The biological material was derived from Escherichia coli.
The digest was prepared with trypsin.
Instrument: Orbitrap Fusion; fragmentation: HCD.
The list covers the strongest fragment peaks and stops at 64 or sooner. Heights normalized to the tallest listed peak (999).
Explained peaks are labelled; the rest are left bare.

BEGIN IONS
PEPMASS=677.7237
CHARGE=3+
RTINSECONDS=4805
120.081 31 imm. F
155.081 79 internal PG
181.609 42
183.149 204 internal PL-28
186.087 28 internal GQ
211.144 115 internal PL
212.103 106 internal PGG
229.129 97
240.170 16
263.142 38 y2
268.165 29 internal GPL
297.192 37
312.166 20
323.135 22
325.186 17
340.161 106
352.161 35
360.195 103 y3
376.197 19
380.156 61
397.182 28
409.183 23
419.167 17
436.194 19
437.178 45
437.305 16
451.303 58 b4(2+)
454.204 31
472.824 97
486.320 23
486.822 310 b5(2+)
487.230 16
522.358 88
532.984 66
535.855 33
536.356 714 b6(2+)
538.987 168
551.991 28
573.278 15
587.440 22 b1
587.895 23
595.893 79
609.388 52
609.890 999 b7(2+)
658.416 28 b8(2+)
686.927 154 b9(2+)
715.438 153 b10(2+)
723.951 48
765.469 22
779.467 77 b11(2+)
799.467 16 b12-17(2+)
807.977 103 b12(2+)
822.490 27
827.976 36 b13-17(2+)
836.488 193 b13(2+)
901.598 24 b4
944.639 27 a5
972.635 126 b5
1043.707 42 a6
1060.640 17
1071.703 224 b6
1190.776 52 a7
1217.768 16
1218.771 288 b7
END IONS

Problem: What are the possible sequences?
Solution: [+229.1629]-K[+229.1629]LNSAVFPGGQGGPLM
Conf.: 99%
Not ruled out: none

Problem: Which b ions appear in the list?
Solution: b1, b4, b5, b6, b7, b8, b9, b10, b11, b12 and b13.

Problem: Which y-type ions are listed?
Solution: y2 and y3.

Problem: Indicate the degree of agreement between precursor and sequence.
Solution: Error +5.1 ppm vs. calculated m/z 677.7202.